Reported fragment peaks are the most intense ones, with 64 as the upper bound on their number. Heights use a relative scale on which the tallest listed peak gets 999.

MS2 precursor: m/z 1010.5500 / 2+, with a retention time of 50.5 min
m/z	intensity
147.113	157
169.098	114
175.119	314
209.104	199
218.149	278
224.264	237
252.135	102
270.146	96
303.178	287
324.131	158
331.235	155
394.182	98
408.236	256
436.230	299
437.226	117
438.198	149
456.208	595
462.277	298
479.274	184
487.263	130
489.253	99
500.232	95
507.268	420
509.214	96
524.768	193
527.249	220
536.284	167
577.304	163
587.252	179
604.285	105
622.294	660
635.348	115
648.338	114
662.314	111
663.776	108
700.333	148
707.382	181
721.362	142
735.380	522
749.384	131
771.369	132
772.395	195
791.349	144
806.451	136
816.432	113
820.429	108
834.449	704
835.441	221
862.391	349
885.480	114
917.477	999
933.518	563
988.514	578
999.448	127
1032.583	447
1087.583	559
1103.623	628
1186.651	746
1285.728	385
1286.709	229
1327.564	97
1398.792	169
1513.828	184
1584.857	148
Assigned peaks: 147.113 -> y1 +K, 218.149 -> y2 +A, 331.235 -> y3 +L, 462.277 -> y4 +M, 577.304 -> y5 +D, 648.338 -> y6 +A, 749.384 -> y7 +T, 820.429 -> y8 +A, 917.477 -> y9 +P, 988.514 -> y10 +A, 1087.583 -> y11 +V, 1186.651 -> y12 +V, 1285.728 -> y13 +V, 1398.792 -> y14 +L, 1513.828 -> y15 +D, 1584.857 -> y16 +A, 436.230 -> b4, 507.268 -> b5 +A, 622.294 -> b6 +D, 735.380 -> b7 +L, 834.449 -> b8 +V, 933.518 -> b9 +V, 1032.583 -> b10 +V, 1103.623 -> b11 +A, 489.253 -> b5-H2O, 604.285 -> b6-H2O, 816.432 -> b8-H2O, 408.236 -> a4, 479.274 -> a5, 707.382 -> a7, 806.451 -> a8, 169.098 -> internal-AP, 209.104 -> internal-HA, 252.135 -> internal-PAT-H2O, 270.146 -> internal-PAT, 324.131 -> internal-HAD, 394.182 -> internal-GQHA, 456.208 -> internal-PATAD, 587.252 -> internal-PATADM
Shortlist:
  IGQHADLVVVAPATADMLAK (99%)
Theoretical neutral mass: 2019.0823 Da | Precursor error: +1.6 ppm | Backbone bonds with an ion: 16 of 19 | From protein: Coenzyme A biosynthesis bifunctional protein CoaBC (coaBC, A0ABY6I5B3) | Residues: 82-101 | Taxon: Streptomyces peucetius | Neutral mass: 2019.085 Da | Order not shown by the fragments: I1-H4

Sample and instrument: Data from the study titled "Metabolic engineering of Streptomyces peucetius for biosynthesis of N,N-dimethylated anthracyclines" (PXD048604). Sample origin: Streptomyces peucetius subsp. caesius. The industrial Streptomyces peucetius strain G001 was engineered with aclarubicin and rhodomycin pathway genes and a dnrS deletion to produce N,N-dimethylated anthracyclines. Label-free quantitative proteomics of the engineered strain MAG304, grown in E1 medium and harvested after 2, 3 or 4 days, was used to check whether the P450 DoxA is abundant enough. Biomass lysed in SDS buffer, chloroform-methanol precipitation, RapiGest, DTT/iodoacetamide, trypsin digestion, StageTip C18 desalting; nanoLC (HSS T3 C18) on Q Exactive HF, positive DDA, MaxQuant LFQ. Protease for the digest: trypsin. Setup: Q Exactive HF, HCD.